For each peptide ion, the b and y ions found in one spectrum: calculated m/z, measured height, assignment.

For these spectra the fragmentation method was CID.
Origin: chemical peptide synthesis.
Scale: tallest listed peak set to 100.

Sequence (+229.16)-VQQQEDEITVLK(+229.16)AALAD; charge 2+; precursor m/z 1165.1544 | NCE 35
[
457.297 : 2% <b2>
460.240 : 1% <y5>
515.329 : 5% <y8^2>
585.356 : 3% <b3>
622.395 : 2% <y10^2>
713.414 : 9% <b4>
808.951 : 21% <y13^2>
817.498 : 13% <y6>
842.457 : 9% <b5>
872.980 : 6% <y14^2>
930.582 : 16% <y7>
935.538 : 47% <b12^2>
937.009 : 10% <y15^2>
957.484 : 37% <b6>
971.057 : 49% <b13^2>
1001.039 : 8% <y16^2>
1006.575 : 72% <b14^2>
1029.651 : 12% <y8>
1063.117 : 100% <b15^2>
1086.526 : 21% <b7>
1098.636 : 51% <b16^2>
1130.698 : 20% <y9>
1199.611 : 11% <b8>
1243.782 : 7% <y10>
1300.658 : 6% <b9>
1372.825 : 15% <y11>
1399.727 : 4% <b10>
1487.852 : 8% <y12>
1512.811 : 11% <b11>
1616.894 : 2% <y13>
1744.953 : 3% <y14>
1873.012 : 1% <y15>
]

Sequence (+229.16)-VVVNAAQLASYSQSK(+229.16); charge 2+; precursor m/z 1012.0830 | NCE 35
[
329.239 : 38% <b1>
428.307 : 69% <b2>
500.269 : 5% <y7^2>
527.375 : 60% <b3>
591.366 : 26% <y3>
620.840 : 2% <y9^2>
641.418 : 79% <b4>
678.398 : 40% <y4>
691.878 : 5% <y11^2>
712.456 : 86% <b5>
748.899 : 5% <y12^2>
783.493 : 100% <b6>
798.433 : 5% <y13^2>
841.462 : 45% <y5>
847.967 : 7% <y14^2>
911.551 : 81% <b7>
928.494 : 93% <y6>
999.531 : 45% <y7>
1024.635 : 31% <b8>
1095.672 : 60% <b9>
1112.615 : 60% <y8>
1182.704 : 21% <b10>
1240.673 : 76% <y9>
1311.711 : 81% <y10>
1345.768 : 2% <b11>
1382.748 : 45% <y11>
1432.800 : 14% <b12>
1496.791 : 69% <y12>
1595.859 : 40% <y13>
1694.927 : 38% <y14>
]

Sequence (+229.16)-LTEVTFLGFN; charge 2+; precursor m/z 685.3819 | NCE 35
[
280.129 : 19% <y2>
337.151 : 30% <y3>
343.254 : 4% <b1>
444.302 : 4% <b2>
450.235 : 33% <y4>
573.345 : 7% <b3>
597.303 : 41% <y5>
672.413 : 22% <b4>
698.351 : 19% <y6>
773.461 : 26% <b5>
797.419 : 4% <y7>
920.529 : 59% <b6>
1033.613 : 100% <b7>
1090.635 : 89% <b8>
1237.703 : 7% <b9>
]

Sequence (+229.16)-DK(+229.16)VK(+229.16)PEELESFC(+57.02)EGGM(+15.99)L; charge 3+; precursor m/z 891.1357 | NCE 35
[
279.137 : 2% <y2>
345.197 : 9% <b1>
393.180 : 2% <y4>
682.253 : 9% <y6>
692.942 : 16% <b6^2>
702.455 : 5% <b2>
801.523 : 2% <b3>
814.005 : 27% <b8^2>
829.322 : 7% <y7>
878.527 : 25% <b9^2>
916.354 : 2% <y8>
922.043 : 16% <b10^2>
995.577 : 34% <b11^2>
1075.592 : 20% <b12^2>
1140.113 : 100% <b13^2>
1158.781 : 5% <b4>
1164.105 : 11% <y16^2>
1168.624 : 43% <b14^2>
1197.135 : 84% <b15^2>
1270.653 : 7% <b16^2>
1287.523 : 2% <y11>
1513.919 : 5% <b7>
]

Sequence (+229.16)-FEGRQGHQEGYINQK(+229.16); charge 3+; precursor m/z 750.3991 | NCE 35
[
376.276 : 5% <y1>
377.239 : 5% <b1>
504.334 : 5% <y2>
506.281 : 5% <b2>
521.275 : 5% <b7^2>
585.304 : 7% <b8^2>
604.827 : 2% <y8^2>
618.377 : 14% <y3>
649.826 : 16% <b9^2>
673.357 : 5% <y9^2>
678.336 : 7% <b10^2>
701.867 : 7% <y10^2>
719.404 : 100% <b4>
731.461 : 14% <y4>
759.868 : 7% <b11^2>
816.410 : 9% <b12^2>
872.458 : 11% <y13^2>
873.431 : 9% <b13^2>
936.979 : 7% <y14^2>
937.461 : 9% <b14^2>
951.546 : 7% <y6>
1041.543 : 23% <b7>
1080.589 : 5% <y7>
1345.706 : 5% <y9>
]

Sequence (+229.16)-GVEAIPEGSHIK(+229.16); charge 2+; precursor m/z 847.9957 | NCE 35
[
287.192 : 3% <b1>
376.276 : 15% <y1>
386.260 : 6% <b2>
489.360 : 10% <y2>
498.787 : 2% <y7^2>
515.303 : 23% <b3>
586.340 : 58% <b4>
603.819 : 2% <b10^2>
626.419 : 5% <y3>
699.424 : 75% <b5>
713.451 : 2% <y4>
770.472 : 27% <y5>
899.515 : 1% <y6>
925.519 : 8% <b7>
982.541 : 2% <b8>
996.568 : 100% <y7>
1069.573 : 3% <b9>
1109.652 : 7% <y8>
1180.689 : 11% <y9>
1206.632 : 6% <b10>
1309.731 : 6% <y10>
1319.716 : 6% <b11>
]

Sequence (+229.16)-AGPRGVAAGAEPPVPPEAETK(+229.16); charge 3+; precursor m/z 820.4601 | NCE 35
[
376.276 : 3% <y1>
452.253 : 7% <y6^2>
477.323 : 6% <y2>
483.788 : 2% <b9^2>
500.779 : 100% <y7^2>
519.306 : 5% <b10^2>
583.828 : 49% <b11^2>
606.366 : 5% <y3>
632.354 : 37% <b12^2>
647.366 : 92% <y10^2>
677.403 : 11% <y4>
680.880 : 14% <b13^2>
730.415 : 97% <b14^2>
778.941 : 6% <b15^2>
806.446 : 4% <y5>
891.989 : 5% <b17^2>
903.498 : 14% <y6>
909.547 : 1% <b8>
927.507 : 2% <b18^2>
992.029 : 4% <b19^2>
1000.551 : 92% <y7>
1037.605 : 5% <b10>
1042.552 : 1% <b20^2>
1080.087 : 2% <y20^2>
1099.620 : 1% <y8>
1166.648 : 70% <b11>
1196.672 : 10% <y9>
1293.725 : 19% <y10>
1459.822 : 47% <b14>
]

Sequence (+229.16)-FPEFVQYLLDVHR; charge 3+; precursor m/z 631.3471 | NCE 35
[
263.640 : 2% <y4^2>
312.178 : 8% <y2>
320.182 : 3% <y5^2>
376.724 : 7% <y6^2>
377.239 : 7% <b1>
411.246 : 33% <y3>
458.256 : 14% <y7^2>
522.285 : 5% <y8^2>
526.273 : 57% <y4>
571.819 : 13% <y9^2>
603.334 : 33% <b3>
639.357 : 67% <y5>
645.354 : 2% <y10^2>
750.402 : 100% <b4>
752.441 : 68% <y6>
758.401 : 3% <y12^2>
849.471 : 44% <b5>
859.461 : 27% <b12^2>
915.505 : 53% <y7>
977.529 : 58% <b6>
1043.563 : 16% <y8>
1140.593 : 13% <b7>
1142.632 : 3% <y9>
1253.677 : 2% <b8>
1580.856 : 1% <b11>
]

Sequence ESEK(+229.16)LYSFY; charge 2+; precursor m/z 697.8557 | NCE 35
[
329.150 : 19% <y2>
346.124 : 1% <b3>
416.182 : 11% <y3>
490.269 : 3% <b6^2>
525.297 : 7% <y6^2>
533.785 : 6% <b7^2>
579.245 : 11% <y4>
589.818 : 16% <y7^2>
607.319 : 100% <b8^2>
703.382 : 3% <b4>
816.466 : 15% <b5>
979.530 : 38% <b6>
1049.587 : 7% <y6>
1066.562 : 24% <b7>
]

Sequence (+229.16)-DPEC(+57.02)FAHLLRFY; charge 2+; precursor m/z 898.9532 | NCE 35
[
345.197 : 46% <b1>
442.250 : 1% <b2>
485.251 : 5% <y3>
543.747 : 17% <b7^2>
571.292 : 10% <b3>
598.335 : 6% <y4>
600.289 : 12% <b8^2>
613.811 : 2% <y9^2>
656.831 : 7% <b9^2>
711.419 : 9% <y5>
726.858 : 24% <y11^2>
731.323 : 5% <b4>
734.882 : 33% <b10^2>
808.416 : 11% <b11^2>
848.478 : 13% <y6>
878.392 : 9% <b5>
919.515 : 9% <y7>
949.429 : 20% <b6>
1066.583 : 7% <y8>
1086.488 : 9% <b7>
1199.572 : 6% <b8>
1226.614 : 16% <y9>
1312.656 : 4% <b9>
1355.656 : 2% <y10>
1452.709 : 100% <y11>
]

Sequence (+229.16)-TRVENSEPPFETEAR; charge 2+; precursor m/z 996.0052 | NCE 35
[
476.246 : 8% <y4>
487.319 : 4% <b2>
571.804 : 1% <b8^2>
586.387 : 1% <b3>
605.289 : 1% <y5>
703.315 : 3% <y12^2>
715.430 : 17% <b4>
752.357 : 2% <y6>
758.386 : 5% <b11^2>
808.910 : 3% <b12^2>
829.473 : 6% <b5>
830.900 : 2% <y14^2>
849.410 : 3% <y7>
873.431 : 8% <b13^2>
908.949 : 9% <b14^2>
916.505 : 7% <b6>
946.463 : 100% <y8>
1045.548 : 73% <b7>
1075.505 : 1% <y9>
1142.600 : 3% <b8>
1162.537 : 4% <y10>
1276.580 : 15% <y11>
1386.721 : 2% <b10>
1405.623 : 2% <y12>
1504.691 : 7% <y13>
1515.764 : 13% <b11>
1745.854 : 21% <b13>
1816.891 : 9% <b14>
]

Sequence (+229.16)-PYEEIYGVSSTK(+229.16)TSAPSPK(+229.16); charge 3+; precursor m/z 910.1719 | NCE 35
[
376.276 : 16% <y1>
473.328 : 62% <y2>
490.286 : 6% <b2>
560.361 : 7% <y3>
619.329 : 20% <b3>
637.398 : 14% <y8^2>
657.413 : 100% <y4>
687.922 : 20% <y9^2>
728.450 : 22% <y5>
731.438 : 16% <y10^2>
748.371 : 35% <b4>
774.953 : 33% <y11^2>
815.482 : 28% <y6>
824.488 : 9% <y12^2>
852.998 : 33% <y13^2>
861.456 : 38% <b5>
916.530 : 14% <y7>
934.530 : 48% <y14^2>
957.517 : 28% <b13^2>
991.072 : 38% <y15^2>
1001.033 : 36% <b14^2>
1024.519 : 28% <b6>
1036.551 : 68% <b15^2>
1055.593 : 38% <y16^2>
1081.540 : 22% <b7>
1085.078 : 4% <b16^2>
1120.115 : 20% <y17^2>
1128.594 : 39% <b17^2>
1177.120 : 12% <b18^2>
1180.609 : 22% <b8>
1201.646 : 10% <y18^2>
1267.641 : 7% <b9>
1273.788 : 4% <y8>
1354.673 : 4% <b10>
1374.836 : 1% <y9>
1455.720 : 3% <b11>
1461.868 : 6% <y10>
1548.900 : 7% <y11>
1704.990 : 3% <y13>
1868.053 : 1% <y14>
1914.026 : 1% <b13>
]

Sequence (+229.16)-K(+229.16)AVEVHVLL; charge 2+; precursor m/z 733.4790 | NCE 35
[
443.792 : 3% <b4^2>
481.313 : 2% <y4>
493.326 : 6% <b5^2>
561.855 : 76% <b6^2>
580.382 : 2% <y5>
587.428 : 1% <b1>
611.390 : 100% <b7^2>
658.465 : 1% <b2>
667.932 : 66% <b8^2>
757.534 : 2% <b3>
886.576 : 6% <b4>
985.645 : 8% <b5>
1122.703 : 1% <b6>
]

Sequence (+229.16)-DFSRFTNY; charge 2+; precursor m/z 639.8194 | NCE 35
[
182.081 : 2% <y1>
296.124 : 8% <y2>
345.197 : 68% <b1>
350.674 : 2% <y5^2>
368.203 : 42% <b4^2>
397.172 : 3% <y3>
441.737 : 10% <b5^2>
467.725 : 3% <y7^2>
492.266 : 41% <b2>
544.240 : 4% <y4>
549.282 : 100% <b7^2>
579.298 : 24% <b3>
700.341 : 10% <y5>
735.399 : 11% <b4>
787.373 : 16% <y6>
882.467 : 7% <b5>
934.442 : 90% <y7>
983.515 : 5% <b6>
1097.558 : 3% <b7>
]